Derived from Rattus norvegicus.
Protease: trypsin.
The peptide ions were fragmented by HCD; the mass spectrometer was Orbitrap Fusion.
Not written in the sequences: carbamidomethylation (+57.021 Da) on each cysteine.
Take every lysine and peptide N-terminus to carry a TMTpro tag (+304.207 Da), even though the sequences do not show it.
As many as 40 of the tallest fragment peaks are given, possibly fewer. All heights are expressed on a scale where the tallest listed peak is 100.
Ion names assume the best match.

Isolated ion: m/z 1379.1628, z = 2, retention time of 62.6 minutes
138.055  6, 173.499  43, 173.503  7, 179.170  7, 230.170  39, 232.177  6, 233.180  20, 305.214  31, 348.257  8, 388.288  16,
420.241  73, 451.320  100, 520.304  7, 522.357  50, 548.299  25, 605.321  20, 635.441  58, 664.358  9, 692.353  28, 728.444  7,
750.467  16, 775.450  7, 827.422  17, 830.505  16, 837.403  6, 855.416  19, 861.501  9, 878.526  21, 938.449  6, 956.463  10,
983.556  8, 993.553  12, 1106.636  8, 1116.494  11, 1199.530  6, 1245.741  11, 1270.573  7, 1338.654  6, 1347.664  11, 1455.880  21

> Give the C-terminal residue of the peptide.
K (lysine).

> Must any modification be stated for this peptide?
Yes, it is modified: oxidation on M8.

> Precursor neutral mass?
The expression (m/z − 1.00728) × 2 evaluates to 2756.311 Da.

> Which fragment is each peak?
{"y1": 451.320, "y2": 522.357, "y3": 635.441, "y4": 750.467, "y5": 878.526, "y6": 993.553, "y7": 1106.636, "b1": 420.241, "b2": 548.299, "b3": 605.321, "b4": 692.353, "b5": 855.416, "b6": 956.463, "b7": 1116.494, "y5-NH3": 861.501, "b5-H2O": 837.403, "b6-H2O": 938.449, "b8-CH4SO": 1199.530, "b9-CH4SO": 1270.573, "a2": 520.304, "a4": 664.358, "a5": 827.422, "tag ion": 305.214}

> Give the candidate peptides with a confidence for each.
DQGSYTCM[Oxidation]ASTELDQDLAK 99%

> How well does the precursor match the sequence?
With a calculated m/z of 1379.1638, the error comes to -0.7 ppm.

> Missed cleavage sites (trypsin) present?
Zero.

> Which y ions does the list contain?
y1, y2, y3, y4, y5, y6 and y7.

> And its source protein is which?
Neurofascin (Nfasc, P97685), residues 586 to 604.